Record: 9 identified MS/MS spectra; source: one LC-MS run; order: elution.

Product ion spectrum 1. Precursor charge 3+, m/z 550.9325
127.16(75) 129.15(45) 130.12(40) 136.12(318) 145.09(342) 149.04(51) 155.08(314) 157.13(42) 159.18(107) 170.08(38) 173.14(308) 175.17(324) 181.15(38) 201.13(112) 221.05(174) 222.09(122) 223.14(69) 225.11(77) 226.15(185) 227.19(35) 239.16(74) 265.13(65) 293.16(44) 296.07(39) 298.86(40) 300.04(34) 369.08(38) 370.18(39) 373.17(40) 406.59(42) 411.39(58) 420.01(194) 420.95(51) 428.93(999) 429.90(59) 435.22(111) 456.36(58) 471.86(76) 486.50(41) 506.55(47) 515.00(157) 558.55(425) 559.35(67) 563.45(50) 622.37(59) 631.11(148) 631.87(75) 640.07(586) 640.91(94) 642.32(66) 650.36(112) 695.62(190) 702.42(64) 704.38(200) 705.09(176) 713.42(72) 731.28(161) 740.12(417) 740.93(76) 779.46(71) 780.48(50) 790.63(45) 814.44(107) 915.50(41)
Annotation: 175.17 -> y1, 428.93 -> y7++, 486.50 -> y8++, 515.00 -> y9++, 558.55 -> y10++, 640.07 -> y11++, 704.38 -> y12++, 740.12 -> y13++, 173.14 -> b2, 373.17 -> b4, 702.42 -> y6-NH3, 420.01 -> y7-H2O++, 155.08 -> b2-H2O, 226.15 -> b3-H2O, 145.09 -> a2, 136.12 -> Y immonium
Peptide: ATAEYSGDHTSSIRR
How sure: 99%
Other candidates: none found
Residues whose order the peaks leave open: A1-T2, H9-R14

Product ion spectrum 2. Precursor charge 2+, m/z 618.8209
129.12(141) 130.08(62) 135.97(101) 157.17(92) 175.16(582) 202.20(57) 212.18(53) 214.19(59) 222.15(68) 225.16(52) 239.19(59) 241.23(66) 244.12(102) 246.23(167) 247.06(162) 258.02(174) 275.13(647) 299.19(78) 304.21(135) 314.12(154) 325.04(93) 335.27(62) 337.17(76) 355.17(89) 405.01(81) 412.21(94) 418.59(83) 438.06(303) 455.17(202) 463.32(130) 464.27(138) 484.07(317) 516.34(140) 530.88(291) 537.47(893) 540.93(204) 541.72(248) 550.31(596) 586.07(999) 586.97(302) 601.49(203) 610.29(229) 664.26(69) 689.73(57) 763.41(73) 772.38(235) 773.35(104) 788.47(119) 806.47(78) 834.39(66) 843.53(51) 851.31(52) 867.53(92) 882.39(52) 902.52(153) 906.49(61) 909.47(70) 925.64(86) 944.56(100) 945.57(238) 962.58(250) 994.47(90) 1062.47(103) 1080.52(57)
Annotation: 175.16 -> y1, 664.26 -> y5, 763.41 -> y6, 834.39 -> y7, 962.58 -> y9, 550.31 -> y10++, 275.13 -> b2, 906.49 -> b9, 1062.47 -> b10, 157.17 -> y1-H2O, 944.56 -> y9-H2O, 945.57 -> y9-NH3, 314.12 -> b3-H2O, 304.21 -> a3
Peptide: HHGAAVDAFRR
How sure: 99%
Other candidates: none found
Residues whose order the peaks leave open: G3-A4, D7-F9

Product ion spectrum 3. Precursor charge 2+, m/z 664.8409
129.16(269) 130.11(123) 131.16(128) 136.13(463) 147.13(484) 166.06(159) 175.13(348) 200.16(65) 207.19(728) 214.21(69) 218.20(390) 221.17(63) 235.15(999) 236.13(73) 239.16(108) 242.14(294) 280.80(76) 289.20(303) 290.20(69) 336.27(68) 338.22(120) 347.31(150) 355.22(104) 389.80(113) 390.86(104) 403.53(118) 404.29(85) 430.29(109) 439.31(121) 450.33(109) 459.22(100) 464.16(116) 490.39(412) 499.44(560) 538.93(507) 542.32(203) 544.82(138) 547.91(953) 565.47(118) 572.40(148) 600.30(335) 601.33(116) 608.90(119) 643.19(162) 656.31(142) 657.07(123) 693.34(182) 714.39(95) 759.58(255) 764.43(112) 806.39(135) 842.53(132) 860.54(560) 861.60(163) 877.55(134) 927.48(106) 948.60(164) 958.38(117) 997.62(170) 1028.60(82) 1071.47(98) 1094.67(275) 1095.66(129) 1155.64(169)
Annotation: 147.13 -> y1, 218.20 -> y2, 289.20 -> y3, 565.47 -> y5, 759.58 -> y7, 860.54 -> y8, 997.62 -> y9, 499.44 -> y9++, 1094.67 -> y10, 547.91 -> y10++, 235.15 -> b2, 764.43 -> b7, 927.48 -> b8, 129.16 -> y1-H2O, 200.16 -> y2-H2O, 842.53 -> y8-H2O, 207.19 -> a2, 542.32 -> a5, 136.13 -> Y immonium, 861.60 -> y8 isotope, 1095.66 -> y10 isotope
Peptide: AYPHTGHYIAAK
How sure: 99%
Other candidates: none found
Residues whose order the peaks leave open: A1-Y2, G6-H7

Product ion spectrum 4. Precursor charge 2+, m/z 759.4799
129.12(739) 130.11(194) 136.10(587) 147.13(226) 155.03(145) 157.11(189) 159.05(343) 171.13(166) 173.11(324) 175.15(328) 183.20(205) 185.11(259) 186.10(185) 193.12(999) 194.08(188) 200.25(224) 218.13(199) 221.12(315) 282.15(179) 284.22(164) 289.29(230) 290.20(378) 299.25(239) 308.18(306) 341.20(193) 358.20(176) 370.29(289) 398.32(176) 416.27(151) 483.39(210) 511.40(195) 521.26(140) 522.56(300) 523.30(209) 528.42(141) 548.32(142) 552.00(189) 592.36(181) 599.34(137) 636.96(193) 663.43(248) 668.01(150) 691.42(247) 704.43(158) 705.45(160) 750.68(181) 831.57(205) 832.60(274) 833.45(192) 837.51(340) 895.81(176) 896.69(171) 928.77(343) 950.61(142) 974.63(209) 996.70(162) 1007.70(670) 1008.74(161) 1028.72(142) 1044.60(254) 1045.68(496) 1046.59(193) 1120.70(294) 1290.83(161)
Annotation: 147.13 -> y1, 416.27 -> y4, 837.51 -> y9, 950.61 -> y10, 1007.70 -> y11, 1120.70 -> y12, 1290.83 -> y14, 299.25 -> b3, 398.32 -> b4, 511.40 -> b5, 129.12 -> y1-H2O, 592.36 -> y6-H2O, 705.45 -> y7-H2O, 282.15 -> b3-NH3, 663.43 -> b7-H2O, 200.25 -> a2, 370.29 -> a4, 483.39 -> a5, 750.68 -> precursor-H2O++, 1008.74 -> y11 isotope
Peptide: KVAVIGLGGLGHVAVK
How sure: 99%
Other candidates: none found
Residues whose order the peaks leave open: K1-V2, G8-H12, V13-V15

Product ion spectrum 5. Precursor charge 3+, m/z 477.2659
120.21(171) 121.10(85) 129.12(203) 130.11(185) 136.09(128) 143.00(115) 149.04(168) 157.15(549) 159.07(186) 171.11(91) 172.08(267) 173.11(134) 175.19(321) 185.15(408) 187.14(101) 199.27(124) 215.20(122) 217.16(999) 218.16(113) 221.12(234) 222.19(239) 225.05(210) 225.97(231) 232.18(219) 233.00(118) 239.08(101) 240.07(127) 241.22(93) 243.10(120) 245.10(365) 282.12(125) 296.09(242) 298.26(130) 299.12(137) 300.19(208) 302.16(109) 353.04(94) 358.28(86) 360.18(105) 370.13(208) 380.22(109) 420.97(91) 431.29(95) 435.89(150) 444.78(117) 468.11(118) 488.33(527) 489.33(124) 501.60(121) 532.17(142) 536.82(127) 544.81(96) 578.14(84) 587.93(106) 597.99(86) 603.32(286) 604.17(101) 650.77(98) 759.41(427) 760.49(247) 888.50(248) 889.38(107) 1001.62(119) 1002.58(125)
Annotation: 175.19 -> y1, 360.18 -> y3, 431.29 -> y4, 488.33 -> y5, 603.32 -> y6, 302.16 -> y6++, 759.41 -> y8, 380.22 -> y8++, 888.50 -> y9, 444.78 -> y9++, 1001.62 -> y10, 501.60 -> y10++, 536.82 -> y11++, 245.10 -> b2, 358.28 -> b3, 157.15 -> y1-H2O, 217.16 -> a2, 489.33 -> y5 isotope, 604.17 -> y6 isotope, 760.49 -> y8 isotope, 889.38 -> y9 isotope
Peptide: MLIAIEGVDGAGKR
How sure: 99%
Other candidates: none found
Residues whose order the peaks leave open: M1-L2, G7-V8, G12-K13

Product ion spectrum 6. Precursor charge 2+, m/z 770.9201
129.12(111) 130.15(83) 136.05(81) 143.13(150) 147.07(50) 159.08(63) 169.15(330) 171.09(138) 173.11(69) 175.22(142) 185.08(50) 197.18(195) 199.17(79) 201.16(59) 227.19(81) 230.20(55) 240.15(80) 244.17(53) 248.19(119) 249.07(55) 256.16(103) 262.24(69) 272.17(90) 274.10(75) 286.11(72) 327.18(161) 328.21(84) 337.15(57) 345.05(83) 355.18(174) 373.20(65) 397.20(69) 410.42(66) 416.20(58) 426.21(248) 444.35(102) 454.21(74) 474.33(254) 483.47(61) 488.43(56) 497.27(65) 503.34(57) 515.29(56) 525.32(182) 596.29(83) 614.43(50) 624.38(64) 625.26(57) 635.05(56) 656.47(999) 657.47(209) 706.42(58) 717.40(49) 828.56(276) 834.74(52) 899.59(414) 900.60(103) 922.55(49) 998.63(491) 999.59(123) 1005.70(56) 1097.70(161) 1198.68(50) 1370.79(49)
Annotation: 175.22 -> y1, 262.24 -> y2, 488.43 -> y4, 656.47 -> y6, 828.56 -> y8, 899.59 -> y9, 998.63 -> y10, 1097.70 -> y11, 1198.68 -> y12, 1370.79 -> y14, 171.09 -> b2, 286.11 -> b3, 444.35 -> b5, 244.17 -> y2-H2O, 426.21 -> b5-H2O, 525.32 -> b6-H2O, 624.38 -> b7-H2O, 143.13 -> a2, 416.20 -> a5, 515.29 -> a6, 614.43 -> a7, 657.47 -> y6 isotope, 900.60 -> y9 isotope, 999.59 -> y10 isotope
Peptide: AVDGTVVAGDPALLSR
How sure: 99%
Other candidates: none found
Residues whose order the peaks leave open: A1-V2, G9-D10, P11-A12

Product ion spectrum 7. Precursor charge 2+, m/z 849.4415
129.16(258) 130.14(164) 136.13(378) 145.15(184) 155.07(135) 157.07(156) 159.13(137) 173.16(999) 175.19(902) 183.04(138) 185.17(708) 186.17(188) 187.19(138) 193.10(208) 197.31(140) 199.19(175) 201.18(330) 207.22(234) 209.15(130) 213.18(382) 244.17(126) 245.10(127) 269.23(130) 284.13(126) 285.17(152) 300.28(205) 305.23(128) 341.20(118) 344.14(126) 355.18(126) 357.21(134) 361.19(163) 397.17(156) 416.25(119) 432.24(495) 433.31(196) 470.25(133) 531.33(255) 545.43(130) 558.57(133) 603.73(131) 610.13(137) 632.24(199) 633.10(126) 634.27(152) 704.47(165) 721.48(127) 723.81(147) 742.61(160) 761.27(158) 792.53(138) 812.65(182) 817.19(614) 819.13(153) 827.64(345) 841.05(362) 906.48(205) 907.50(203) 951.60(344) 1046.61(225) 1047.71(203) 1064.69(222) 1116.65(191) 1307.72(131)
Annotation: 175.19 -> y1, 951.60 -> y8, 1064.69 -> y9, 1307.72 -> y11, 634.27 -> b5, 1116.65 -> b10, 305.23 -> y2-NH3, 1046.61 -> y9-H2O, 207.22 -> a2
Peptide: SFRNEITPGNFIFR
How sure: 90%
Other candidates: none found
Residues whose order the peaks leave open: S1-R3, N4-E5, T7-N10, F11-F13

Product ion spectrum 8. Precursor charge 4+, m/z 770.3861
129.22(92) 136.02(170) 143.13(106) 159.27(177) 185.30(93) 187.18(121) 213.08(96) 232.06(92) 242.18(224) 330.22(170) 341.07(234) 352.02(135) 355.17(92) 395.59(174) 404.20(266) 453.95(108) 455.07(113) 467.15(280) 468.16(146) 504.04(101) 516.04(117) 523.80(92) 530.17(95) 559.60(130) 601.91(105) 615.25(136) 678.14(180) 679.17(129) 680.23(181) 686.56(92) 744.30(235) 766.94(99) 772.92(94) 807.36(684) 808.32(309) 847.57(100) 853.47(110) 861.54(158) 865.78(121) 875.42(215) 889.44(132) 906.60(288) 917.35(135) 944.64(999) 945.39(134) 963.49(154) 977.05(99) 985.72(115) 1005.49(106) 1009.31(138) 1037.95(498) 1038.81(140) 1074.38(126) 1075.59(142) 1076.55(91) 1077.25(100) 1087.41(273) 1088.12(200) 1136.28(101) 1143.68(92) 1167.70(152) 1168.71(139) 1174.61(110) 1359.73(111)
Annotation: 232.06 -> y2, 861.54 -> y7, 1075.59 -> y9, 1174.61 -> y10, 944.64 -> y17++, 1037.95 -> y19++, 1087.41 -> y20++, 352.02 -> b3, 467.15 -> b4, 678.14 -> b6, 807.36 -> b7, 404.20 -> b7++, 906.60 -> b8, 453.95 -> b8++, 1005.49 -> b9, 1359.73 -> b25++, 945.39 -> y8-NH3, 889.44 -> b8-NH3, 808.32 -> b7 isotope, 1076.55 -> y9 isotope
Peptide: HDVDPNEVVSVGDEVEALVLTKEDKEGR
How sure: 99%
Other candidates: none found
Residues whose order the peaks leave open: H1-V3, P5-N6, S10-V11, G12-L18, L20-T21, K22-K25, G27-R28

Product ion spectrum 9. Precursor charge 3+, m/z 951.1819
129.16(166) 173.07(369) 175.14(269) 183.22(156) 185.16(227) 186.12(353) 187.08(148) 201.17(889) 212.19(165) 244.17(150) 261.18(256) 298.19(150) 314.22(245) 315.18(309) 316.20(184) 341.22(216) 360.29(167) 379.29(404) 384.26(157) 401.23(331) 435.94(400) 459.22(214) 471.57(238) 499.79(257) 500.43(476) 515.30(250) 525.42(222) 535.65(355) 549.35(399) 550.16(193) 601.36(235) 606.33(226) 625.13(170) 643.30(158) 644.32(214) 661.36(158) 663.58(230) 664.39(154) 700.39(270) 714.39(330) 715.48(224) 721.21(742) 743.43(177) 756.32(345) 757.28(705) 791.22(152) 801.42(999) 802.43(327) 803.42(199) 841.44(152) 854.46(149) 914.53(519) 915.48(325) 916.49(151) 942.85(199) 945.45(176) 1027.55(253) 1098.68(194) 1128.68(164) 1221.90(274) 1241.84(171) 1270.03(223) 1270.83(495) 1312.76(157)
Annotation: 175.14 -> y1, 401.23 -> y3, 515.30 -> y4, 643.30 -> y5, 714.39 -> y6, 801.42 -> y7, 914.53 -> y8, 1027.55 -> y9, 1098.68 -> y10, 1270.03 -> y25++, 201.17 -> b2, 314.22 -> b3, 384.26 -> y3-NH3, 173.07 -> a2, 945.45 -> precursor-H2O+++, 802.43 -> y7 isotope, 915.48 -> y8 isotope
Peptide: AELPPLAGIAHLAGVLDDALLSAQNPER
How sure: 99%
Other candidates: none found
Residues whose order the peaks leave open: A1-E2, P4-D18, P26-E27

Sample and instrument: The sample comes from Mycolicibacterium smegmatis. Sample details: material: whole cells; medium: Middlebrook 7H9; time: mid-exponential phase (OD600 0.8); genotype: wild type. Proteins were proteolysed with trypsin. Analysis was carried out on Orbitrap Fusion. Fragment masses are of low resolution, good to about 0.5 m/z.